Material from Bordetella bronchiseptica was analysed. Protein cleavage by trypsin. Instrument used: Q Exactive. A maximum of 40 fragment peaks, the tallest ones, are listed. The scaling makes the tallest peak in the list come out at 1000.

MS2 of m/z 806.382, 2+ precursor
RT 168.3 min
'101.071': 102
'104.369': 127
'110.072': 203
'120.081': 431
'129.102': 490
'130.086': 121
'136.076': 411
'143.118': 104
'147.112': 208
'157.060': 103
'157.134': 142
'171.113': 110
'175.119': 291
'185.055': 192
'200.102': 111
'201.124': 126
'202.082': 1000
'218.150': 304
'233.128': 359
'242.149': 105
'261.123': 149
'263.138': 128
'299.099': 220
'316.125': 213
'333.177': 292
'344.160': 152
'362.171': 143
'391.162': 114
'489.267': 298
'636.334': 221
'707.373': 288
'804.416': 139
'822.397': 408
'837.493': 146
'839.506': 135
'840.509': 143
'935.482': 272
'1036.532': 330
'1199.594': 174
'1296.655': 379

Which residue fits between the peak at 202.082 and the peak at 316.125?
The distance between the peaks is 114.043, which fits the residue mass of asparagine (N), 114.043.

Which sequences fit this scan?
SNNPYTLDAFGVDAK (confidence 99%)

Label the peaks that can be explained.
y1 +K (147.112); y2 +A (218.150); y3 +D (333.177); y5 +GV (489.267); y6 +F (636.334); y7 +A (707.373); y8 +D (822.397); y9 +L (935.482); y10 +T (1036.532); y11 +Y (1199.594); y12 +P (1296.655); b2 +SN (202.082); b3 +N (316.125); y1-H2O (129.102); y1-NH3 (130.086); y2-NH3 (201.124); b2-NH3 (185.055); b3-NH3 (299.099); internal PY-CO (233.128); internal PY (261.123); internal PYT-H2O (344.160); internal PYT (362.171); internal DAFG (391.162); imm(F) (120.081); imm(Y) (136.076)

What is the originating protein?
Luciferase-like monooxygenase (L490_0392, A0ABR4R6R3), residues 110 to 124.

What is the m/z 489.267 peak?
What appears at m/z 489.267 is y5, namely the last 5 residues (GVDAK), charge 1+.

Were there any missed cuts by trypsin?
Missed cleavages: none.

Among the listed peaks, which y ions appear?
y1, y2, y3, y5, y6, y7, y8, y9, y10, y11 and y12.